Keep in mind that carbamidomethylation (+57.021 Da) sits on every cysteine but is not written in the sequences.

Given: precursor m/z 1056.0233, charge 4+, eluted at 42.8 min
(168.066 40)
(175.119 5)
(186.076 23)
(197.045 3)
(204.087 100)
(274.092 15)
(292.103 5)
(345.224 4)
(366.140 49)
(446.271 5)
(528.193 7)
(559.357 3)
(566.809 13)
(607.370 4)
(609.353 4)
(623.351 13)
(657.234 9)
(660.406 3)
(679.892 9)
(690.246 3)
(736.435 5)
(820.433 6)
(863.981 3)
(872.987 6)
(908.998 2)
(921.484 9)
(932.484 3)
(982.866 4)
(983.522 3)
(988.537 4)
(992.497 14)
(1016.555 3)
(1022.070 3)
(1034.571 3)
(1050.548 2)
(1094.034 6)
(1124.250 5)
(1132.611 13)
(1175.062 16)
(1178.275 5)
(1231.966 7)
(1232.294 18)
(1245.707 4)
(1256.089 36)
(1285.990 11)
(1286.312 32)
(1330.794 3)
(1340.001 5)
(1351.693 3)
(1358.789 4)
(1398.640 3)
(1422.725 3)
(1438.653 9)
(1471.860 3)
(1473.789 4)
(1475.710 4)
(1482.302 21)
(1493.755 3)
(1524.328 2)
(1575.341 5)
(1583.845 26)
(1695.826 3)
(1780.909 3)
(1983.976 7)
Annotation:
y1+ +R: 175.119
y3+ +GL: 345.224
y4+ +T: 446.271
y5+ +L: 559.357
y6+ +T: 660.406
y7+ +C: 820.433
y8+ +T: 921.484
y9+ +L: 1034.571
b5+: 607.370
b10+: 1132.611
b10++: 566.809
b11+ +L: 1245.707
b11++: 623.351
b12+ +L: 1358.789
b12++: 679.892
b13+ +L: 1471.860
b13++: 736.435
b16++ +GSE: 872.987
b19++ +ANL: 1022.070
y9-H2O+: 1016.555
y14-NH3+: 1475.710
b16-H2O++: 863.981
a12+: 1330.794
ox HexNAc-2H2O: 168.066
ox HexNAc-H2O: 186.076
ox HexNAc: 204.087
ox HexHexNAc: 366.140
ox Hex2HexNAc: 528.193
Y0+++: 988.537
Y4+++: 1231.966
Y5+++: 1285.990
Y0++: 1482.302
Y1++: 1583.845
Y4+++ iso1: 1232.294
Proposed sequence: LSLHRPALEDLLLGSEANLTCTLTGLR carrying about 1257 Da of N-glycan of unsettled composition (prob. 90%)
Neutral mass: 4220.064 Da

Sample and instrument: Sample conditions: material: plasma. Proteolysis: trypsin. MS/MS fragmentation: HCD.